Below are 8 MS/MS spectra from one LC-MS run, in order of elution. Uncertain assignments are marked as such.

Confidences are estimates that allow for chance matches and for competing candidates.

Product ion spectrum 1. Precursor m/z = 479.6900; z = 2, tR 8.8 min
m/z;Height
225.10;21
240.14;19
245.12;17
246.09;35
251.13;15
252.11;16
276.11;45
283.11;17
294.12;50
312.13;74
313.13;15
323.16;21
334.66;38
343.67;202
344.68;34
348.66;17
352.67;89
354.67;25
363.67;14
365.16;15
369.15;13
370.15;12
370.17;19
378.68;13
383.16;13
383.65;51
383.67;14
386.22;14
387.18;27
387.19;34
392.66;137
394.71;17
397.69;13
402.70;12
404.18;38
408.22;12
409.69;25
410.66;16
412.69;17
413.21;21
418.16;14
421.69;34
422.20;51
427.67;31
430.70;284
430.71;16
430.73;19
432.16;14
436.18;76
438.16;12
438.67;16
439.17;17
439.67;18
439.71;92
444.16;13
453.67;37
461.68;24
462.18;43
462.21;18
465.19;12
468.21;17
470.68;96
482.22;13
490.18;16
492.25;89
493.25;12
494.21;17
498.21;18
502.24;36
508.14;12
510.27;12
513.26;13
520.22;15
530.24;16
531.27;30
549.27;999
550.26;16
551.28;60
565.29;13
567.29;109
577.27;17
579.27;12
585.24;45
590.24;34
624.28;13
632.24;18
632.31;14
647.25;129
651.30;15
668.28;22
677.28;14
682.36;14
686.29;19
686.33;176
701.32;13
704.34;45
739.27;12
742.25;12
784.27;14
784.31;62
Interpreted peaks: 549.27 (y5-H3PO4+); 430.70 (parent-H3PO4++); 343.67 (y6-H3PO4++); 686.33 (y6-H3PO4+); 392.66 (y6++); 647.25 (y5+); 470.68 (parent-H2O++); 492.25 (y4-H3PO4+); 436.18 (y7++); 312.13 (b3+); 784.31 (y6+); 383.65 (y6-H2O++); 294.12 (b3-H2O+); 585.24 (b6-H3PO4+); 590.24 (y4+); 387.19 (y7-H3PO4++); 427.67 (y7-NH3++); 225.10 (int(SH)); 686.29 (b7-H3PO4+); 784.27 (b7+); 369.15 (b4+); 438.16 (b5-H3PO4+)
Assignment: SSHGS(+79.97)FTR
How sure: likely
Other candidates: SSHGSFT(+79.97)R, long shot

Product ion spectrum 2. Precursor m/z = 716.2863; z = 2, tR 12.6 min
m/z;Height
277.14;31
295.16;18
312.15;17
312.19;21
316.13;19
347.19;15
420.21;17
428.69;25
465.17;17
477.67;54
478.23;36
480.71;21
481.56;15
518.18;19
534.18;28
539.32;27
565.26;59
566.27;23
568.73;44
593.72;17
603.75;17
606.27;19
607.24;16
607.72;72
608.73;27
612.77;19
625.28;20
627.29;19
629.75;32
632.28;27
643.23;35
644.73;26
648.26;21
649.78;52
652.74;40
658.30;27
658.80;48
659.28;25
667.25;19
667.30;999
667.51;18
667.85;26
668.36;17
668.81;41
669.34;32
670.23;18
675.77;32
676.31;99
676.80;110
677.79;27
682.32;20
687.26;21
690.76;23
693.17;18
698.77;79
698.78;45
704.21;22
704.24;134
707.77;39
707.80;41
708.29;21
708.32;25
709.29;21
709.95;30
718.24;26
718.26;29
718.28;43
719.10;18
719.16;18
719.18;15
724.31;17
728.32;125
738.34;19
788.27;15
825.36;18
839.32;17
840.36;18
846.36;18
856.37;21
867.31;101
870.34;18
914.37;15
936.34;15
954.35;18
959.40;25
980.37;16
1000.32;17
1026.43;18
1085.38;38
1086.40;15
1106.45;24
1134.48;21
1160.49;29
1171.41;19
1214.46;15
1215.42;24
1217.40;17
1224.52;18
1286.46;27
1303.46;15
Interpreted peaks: 667.30 (parent-H3PO4++); 704.24 (b6+); 728.32 (y6+); 867.31 (b7+); 607.72 (b10++); 565.26 (y5+); 477.67 (b8++); 707.77 (parent-NH3++); 1085.38 (b9+); 478.23 (y4+); 643.23 (b11++); 277.14 (b2-NH3+); 534.18 (b9-H2O++); 428.69 (b8-H3PO4++); 856.37 (b8-H3PO4+); 518.18 (b4+); 606.27 (b6-H3PO4+); 825.36 (y7-H2O+); 954.35 (b8+); 420.21 (b4-H3PO4+); 839.32 (a7+); 347.19 (y3+); 914.37 (y8+); 936.34 (b8-H2O+)
Assignment: HRGS(+79.97)ADYSMEAK
How sure: near certain
Other candidates: none found
Matched intensity: 49%
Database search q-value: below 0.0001

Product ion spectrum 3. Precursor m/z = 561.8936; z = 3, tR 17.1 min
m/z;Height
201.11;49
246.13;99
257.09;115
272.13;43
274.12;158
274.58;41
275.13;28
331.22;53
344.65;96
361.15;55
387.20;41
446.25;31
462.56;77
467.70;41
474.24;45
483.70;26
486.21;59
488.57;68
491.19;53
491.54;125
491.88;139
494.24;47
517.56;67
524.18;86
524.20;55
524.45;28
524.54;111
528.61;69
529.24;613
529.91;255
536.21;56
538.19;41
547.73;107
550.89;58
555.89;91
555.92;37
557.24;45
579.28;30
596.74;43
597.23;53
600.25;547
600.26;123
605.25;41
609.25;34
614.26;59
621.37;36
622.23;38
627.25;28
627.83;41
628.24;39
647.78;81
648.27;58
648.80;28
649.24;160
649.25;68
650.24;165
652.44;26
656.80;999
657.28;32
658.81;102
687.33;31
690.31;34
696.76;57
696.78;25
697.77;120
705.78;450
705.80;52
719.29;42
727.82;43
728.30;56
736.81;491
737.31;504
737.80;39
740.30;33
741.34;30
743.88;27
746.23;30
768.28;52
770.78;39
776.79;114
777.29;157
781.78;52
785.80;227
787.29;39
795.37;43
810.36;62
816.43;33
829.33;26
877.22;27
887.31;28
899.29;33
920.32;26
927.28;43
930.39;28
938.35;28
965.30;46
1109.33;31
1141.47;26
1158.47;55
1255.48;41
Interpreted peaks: 656.80 (y11-H3PO4++); 529.24 (parent-H3PO4+++); 600.25 (y10-H3PO4++); 737.31 (y12-H3PO4++ M+1); 736.81 (y12-H3PO4++); 705.78 (y11++); 785.80 (y12++); 649.24 (y10++); 274.12 (b2+); 777.29 (y12-NH3++); 776.79 (y12-H2O++); 246.13 (a2+); 555.89 (parent-H2O+++); 361.15 (int(C(+57.02)LS)); 524.20 (y12+++); 331.22 (y2+); 597.23 (y9-NH3++); 474.24 (b4+); 272.13 (y4-H2O++); 387.20 (b3+); 1255.48 (b11-H3PO4+); 628.24 (b11-H3PO4++); 690.31 (y5+); 446.25 (y3+); 696.78 (y11-H2O++)
Assignment: LC(+57.02)LSEHS(+79.97)SEDDRR
How sure: toss-up
Other candidates: LC(+57.02)LSEHSS(+79.97)EDDRR, long shot; LC(+57.02)LS(+79.97)EHSSEDDRR, long shot

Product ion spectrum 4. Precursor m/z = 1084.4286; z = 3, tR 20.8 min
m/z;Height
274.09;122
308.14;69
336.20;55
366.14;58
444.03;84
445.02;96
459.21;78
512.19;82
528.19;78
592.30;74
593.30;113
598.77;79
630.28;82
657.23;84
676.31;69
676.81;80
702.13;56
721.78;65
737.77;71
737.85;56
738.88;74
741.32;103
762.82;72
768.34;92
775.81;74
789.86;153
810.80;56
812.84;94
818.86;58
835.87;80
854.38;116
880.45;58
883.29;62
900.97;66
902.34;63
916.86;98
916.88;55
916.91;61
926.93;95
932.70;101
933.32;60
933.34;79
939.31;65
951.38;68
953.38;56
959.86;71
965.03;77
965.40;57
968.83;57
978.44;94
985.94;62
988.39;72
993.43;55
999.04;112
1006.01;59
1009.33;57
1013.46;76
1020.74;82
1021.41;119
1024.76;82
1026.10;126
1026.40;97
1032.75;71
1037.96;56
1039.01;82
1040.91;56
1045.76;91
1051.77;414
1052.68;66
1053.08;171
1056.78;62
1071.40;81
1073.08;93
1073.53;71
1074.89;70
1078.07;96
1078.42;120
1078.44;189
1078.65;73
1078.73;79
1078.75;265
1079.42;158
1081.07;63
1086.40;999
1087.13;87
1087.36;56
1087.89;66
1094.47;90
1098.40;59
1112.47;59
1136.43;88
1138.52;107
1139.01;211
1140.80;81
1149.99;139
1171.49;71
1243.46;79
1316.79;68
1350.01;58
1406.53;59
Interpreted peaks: 1051.77 (parent-H3PO4+++); 1078.75 (parent-NH3+++); 1078.42 (parent-H2O+++); 593.30 (b6+); 768.34 (b15++); 592.30 (y5+); 959.86 (y18-H3PO4++); 902.34 (y17-H3PO4++); 818.86 (b16++)
Assignment: GSLTPHPAAC(+57.02)DKDGQTDSAAEES(+79.97)SS(+79.97)QETSK
How sure: long shot
Other candidates: GSLTPHPAAC(+57.02)DKDGQTDSAAEES(+79.97)S(+79.97)SQETSK, long shot; GSLTPHPAAC(+57.02)DKDGQTDSAAEES(+79.97)SSQETS(+79.97)K, long shot; GSLTPHPAAC(+57.02)DKDGQTDSAAEESS(+79.97)S(+79.97)QETSK, long shot

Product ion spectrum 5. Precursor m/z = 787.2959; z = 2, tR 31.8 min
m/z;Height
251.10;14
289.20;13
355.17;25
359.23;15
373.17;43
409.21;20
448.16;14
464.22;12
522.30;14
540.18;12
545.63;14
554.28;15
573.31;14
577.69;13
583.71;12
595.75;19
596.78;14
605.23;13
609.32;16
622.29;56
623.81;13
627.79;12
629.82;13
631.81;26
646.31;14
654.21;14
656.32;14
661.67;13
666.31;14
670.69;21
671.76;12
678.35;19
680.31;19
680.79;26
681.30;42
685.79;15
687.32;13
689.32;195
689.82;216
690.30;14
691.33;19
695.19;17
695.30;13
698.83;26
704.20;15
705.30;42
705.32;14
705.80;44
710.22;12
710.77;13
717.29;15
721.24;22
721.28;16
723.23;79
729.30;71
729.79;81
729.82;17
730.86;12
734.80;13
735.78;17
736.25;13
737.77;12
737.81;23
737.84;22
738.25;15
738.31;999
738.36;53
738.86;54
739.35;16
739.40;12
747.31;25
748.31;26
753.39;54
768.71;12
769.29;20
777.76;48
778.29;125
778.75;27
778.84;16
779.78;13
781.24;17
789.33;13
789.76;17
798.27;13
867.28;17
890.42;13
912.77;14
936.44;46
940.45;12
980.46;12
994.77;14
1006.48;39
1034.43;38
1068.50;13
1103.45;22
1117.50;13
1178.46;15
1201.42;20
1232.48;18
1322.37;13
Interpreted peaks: 738.31 (parent-H3PO4++); 778.29 (parent-H2O++); 729.79 (y13++); 723.23 (b7-H3PO4+); 753.39 (y7+); 936.44 (y10-H3PO4+); 373.17 (b3+); 681.30 (y13-H3PO4++ M+1); 1034.43 (y10+); 680.79 (y13-H3PO4++); 355.17 (b3-H2O+); 1103.45 (y11-H3PO4+); 1201.42 (y11+); 409.21 (y3+); 678.35 (y6-H2O+); 1232.48 (y12-H3PO4+); 867.28 (b9-H3PO4+); 721.28 (y13-NH3++); 654.21 (b6+); 522.30 (y4+); 540.18 (b4+)
Assignment: DKES(+79.97)GGS(+79.97)GSSLFSR
How sure: very likely
Other candidates: none found
Matched intensity: 48%
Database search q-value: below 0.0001

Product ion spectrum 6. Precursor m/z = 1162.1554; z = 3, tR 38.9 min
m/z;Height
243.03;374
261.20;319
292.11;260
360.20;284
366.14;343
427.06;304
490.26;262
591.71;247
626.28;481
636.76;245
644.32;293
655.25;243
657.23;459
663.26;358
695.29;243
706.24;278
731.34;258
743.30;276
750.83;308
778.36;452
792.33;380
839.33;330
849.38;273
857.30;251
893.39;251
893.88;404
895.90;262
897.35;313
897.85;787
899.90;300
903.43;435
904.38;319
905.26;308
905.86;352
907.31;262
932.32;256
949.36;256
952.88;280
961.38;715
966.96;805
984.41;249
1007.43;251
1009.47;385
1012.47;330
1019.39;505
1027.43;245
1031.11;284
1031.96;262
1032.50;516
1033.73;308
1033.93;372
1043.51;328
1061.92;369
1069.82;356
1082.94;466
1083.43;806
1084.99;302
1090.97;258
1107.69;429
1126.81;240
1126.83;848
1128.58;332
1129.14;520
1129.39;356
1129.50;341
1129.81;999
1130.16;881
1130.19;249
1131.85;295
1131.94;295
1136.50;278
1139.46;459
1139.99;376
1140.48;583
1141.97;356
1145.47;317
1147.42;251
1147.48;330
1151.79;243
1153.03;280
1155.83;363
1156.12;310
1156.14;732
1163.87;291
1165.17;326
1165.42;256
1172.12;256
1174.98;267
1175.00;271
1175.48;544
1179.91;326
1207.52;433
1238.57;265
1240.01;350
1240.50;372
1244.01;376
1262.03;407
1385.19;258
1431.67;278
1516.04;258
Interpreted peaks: 1083.43 (b11-H3PO4+); 966.96 (y17++); 1156.14 (parent-H2O+++); 961.38 (b17++); 1175.48 (b21++ M+1); 1082.94 (b19++); 1139.46 (b20++); 1207.52 (y11+); 1033.93 (b19-H3PO4++); 663.26 (b13-H3PO4++); 1129.50 (parent-H3PO4+++); 897.35 (b16++); 952.88 (b17-NH3++); 1136.50 (y10+); 1431.67 (y13-NH3+); 1174.98 (b21++)
Assignment: S(+79.97)RSAPDGGDEENQEQLQDQIAEGSSIEEEEK
How sure: very likely
Other candidates: none found
Matched intensity: 20%
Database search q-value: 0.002

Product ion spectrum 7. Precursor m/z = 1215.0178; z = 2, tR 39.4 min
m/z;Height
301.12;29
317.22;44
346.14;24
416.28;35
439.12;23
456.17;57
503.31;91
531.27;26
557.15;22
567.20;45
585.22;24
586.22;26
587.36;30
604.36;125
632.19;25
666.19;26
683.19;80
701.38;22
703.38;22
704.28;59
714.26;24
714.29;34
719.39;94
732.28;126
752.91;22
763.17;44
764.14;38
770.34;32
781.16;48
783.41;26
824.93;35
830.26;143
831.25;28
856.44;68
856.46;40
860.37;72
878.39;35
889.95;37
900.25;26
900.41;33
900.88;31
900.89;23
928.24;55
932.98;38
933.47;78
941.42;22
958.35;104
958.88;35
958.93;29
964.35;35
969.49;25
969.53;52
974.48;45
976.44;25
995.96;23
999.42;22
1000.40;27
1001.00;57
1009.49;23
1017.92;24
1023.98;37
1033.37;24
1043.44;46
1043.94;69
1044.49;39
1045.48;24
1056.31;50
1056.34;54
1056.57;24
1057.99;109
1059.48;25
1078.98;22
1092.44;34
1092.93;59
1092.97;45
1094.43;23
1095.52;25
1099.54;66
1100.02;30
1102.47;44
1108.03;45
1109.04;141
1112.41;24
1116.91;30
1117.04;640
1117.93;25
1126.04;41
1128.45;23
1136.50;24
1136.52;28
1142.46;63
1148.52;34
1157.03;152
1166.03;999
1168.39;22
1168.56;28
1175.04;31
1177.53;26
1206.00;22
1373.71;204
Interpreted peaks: 1166.03 (parent-H3PO4++); 1373.71 (y13+); 830.26 (b7-H3PO4+); 604.36 (y6+); 1057.99 (y19-H3PO4++); 958.35 (b8-H3PO4+); 719.39 (y7+); 503.31 (y5+); 683.19 (b6-H3PO4+); 1043.94 (b19-H3PO4++ M+1); 1092.93 (b19++ M+1); 928.24 (b7+); 1056.34 (b8+); 969.53 (y9+); 781.16 (b6+); 1043.44 (b19-H3PO4++); 974.48 (y18-H3PO4++); 1092.97 (b20-H3PO4++); 763.17 (b6-H2O+); 317.22 (y3+); 856.46 (y8+); 932.98 (y17++); 416.28 (y4+); 824.93 (y15++); 1092.44 (b19++); 900.25 (a7+); 1112.41 (b10-H3PO4+); 1056.57 (y10+); 701.38 (y7-H2O+); 1206.00 (parent-H2O++)
Assignment: SES(+79.97)T(+79.97)SEFKPGYSLHDTSVAVK
How sure: toss-up
Other candidates: SES(+79.97)TS(+79.97)EFKPGYSLHDTSVAVK, long shot; S(+79.97)EST(+79.97)SEFKPGYSLHDTSVAVK, long shot; S(+79.97)ES(+79.97)TSEFKPGYSLHDTSVAVK, long shot

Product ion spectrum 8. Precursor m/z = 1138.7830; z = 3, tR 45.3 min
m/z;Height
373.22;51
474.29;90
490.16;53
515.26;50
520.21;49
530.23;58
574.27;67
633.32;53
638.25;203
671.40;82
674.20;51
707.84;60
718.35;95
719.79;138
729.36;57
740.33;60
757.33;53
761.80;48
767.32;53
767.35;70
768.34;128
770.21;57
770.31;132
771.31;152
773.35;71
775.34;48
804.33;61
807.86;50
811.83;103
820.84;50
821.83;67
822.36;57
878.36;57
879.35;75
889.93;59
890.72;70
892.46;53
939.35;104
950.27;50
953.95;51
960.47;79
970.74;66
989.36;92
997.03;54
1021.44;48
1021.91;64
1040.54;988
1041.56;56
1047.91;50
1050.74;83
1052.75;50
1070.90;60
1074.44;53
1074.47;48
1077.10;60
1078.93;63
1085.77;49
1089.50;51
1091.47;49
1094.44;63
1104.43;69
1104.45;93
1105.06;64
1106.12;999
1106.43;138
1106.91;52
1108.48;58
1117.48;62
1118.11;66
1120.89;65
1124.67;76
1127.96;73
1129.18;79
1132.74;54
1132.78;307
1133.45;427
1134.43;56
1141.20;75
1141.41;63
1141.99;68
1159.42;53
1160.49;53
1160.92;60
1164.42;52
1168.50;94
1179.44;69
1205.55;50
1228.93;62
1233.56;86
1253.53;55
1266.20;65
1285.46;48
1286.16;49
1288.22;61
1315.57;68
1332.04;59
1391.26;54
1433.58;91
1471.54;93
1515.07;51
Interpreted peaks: 1106.12 (parent-H3PO4+++); 1132.78 (parent-H2O+++); 638.25 (b10++); 719.79 (b11++); 770.31 (b12++); 811.83 (b13-H2O++); 718.35 (y5+); 1433.58 (y11-H3PO4+); 474.29 (y3+); 960.47 (y7+); 767.35 (b6+); 1078.93 (y18-H3PO4++); 530.23 (b8++); 1160.49 (b9+); 1089.50 (y8+); 1515.07 (b25-H3PO4++); 515.26 (b4+); 820.84 (b13++); 761.80 (b12-NH3++); 1021.44 (y17-H3PO4++)
Assignment: RTEQDHYETDYTTGGES(+79.97)C(+57.02)DELEEDWIR
How sure: very likely
Other candidates: RTEQDHYETDYTT(+79.97)GGESC(+57.02)DELEEDWIR, long shot
Matched intensity: 30%
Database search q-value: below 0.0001

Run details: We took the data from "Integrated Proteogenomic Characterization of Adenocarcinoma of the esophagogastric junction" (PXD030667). Sample source (organism): Homo sapiens. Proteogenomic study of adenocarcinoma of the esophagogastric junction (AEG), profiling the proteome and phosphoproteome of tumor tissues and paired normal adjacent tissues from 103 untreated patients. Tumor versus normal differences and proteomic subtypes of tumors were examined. Protein digestion was performed with trypsin. Data acquired on autoflex.